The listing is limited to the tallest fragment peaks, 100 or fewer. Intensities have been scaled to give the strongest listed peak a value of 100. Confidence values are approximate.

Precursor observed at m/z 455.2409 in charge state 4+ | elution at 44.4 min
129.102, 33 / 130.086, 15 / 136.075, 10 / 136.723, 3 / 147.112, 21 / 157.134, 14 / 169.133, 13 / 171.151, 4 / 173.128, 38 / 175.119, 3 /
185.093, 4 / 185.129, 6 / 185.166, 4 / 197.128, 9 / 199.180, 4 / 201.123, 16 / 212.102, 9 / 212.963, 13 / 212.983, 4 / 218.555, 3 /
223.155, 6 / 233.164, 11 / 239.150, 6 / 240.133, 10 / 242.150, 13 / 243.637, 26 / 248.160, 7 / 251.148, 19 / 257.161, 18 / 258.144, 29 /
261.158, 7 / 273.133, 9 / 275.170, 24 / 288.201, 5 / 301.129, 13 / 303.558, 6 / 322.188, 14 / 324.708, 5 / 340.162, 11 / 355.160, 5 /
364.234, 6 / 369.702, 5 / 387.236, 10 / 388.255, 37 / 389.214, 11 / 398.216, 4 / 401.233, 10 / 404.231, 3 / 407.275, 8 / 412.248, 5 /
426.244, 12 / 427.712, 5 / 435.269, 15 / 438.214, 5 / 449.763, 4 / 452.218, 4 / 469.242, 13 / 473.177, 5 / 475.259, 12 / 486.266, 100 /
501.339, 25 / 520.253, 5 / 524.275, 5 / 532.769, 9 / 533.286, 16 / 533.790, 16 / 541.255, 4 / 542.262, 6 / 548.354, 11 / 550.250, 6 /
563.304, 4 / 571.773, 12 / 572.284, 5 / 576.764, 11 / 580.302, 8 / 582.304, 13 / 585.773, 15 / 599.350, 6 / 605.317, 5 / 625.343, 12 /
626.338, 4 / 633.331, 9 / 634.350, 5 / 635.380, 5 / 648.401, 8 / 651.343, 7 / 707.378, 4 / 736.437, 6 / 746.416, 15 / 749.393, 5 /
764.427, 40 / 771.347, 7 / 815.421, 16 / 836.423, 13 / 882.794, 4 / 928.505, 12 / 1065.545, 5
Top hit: HYGDKPVGMGGAFIIQK (confidence 0.99)
Modified residues: none | Monoisotopic mass: 1816.9294 Da | Share of listed intensity explained: 28% | Backbone bonds with an ion: 9 of 16 | Measured neutral mass: 1816.934 Da
Assignments:
y1-H2O 129.102
y1-NH3 130.086
imm(Y) 136.075
y1 147.112
y2-H2O 257.161
y2-NH3 258.144
a2 273.133
y2 275.170
b2 301.129
y5(2+) 324.708
y3 388.255
b8(2+) 427.712
b4 473.177
y4 501.339
b11-H2O(2+) 541.255
b11(2+) 550.250
b12-H2O(2+) 576.764
b12(2+) 585.773
y5 648.401
b16(2+) 836.423

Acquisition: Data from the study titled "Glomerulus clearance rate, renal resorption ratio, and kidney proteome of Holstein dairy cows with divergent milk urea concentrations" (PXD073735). The sample analysed here came from Bos taurus. Sample conditions: strain: German Holstein; material: kidney cortex and medulla; medium: total mixed ration, 15% crude protein. The protease used was trypsin. Data were collected on Q Exactive HF.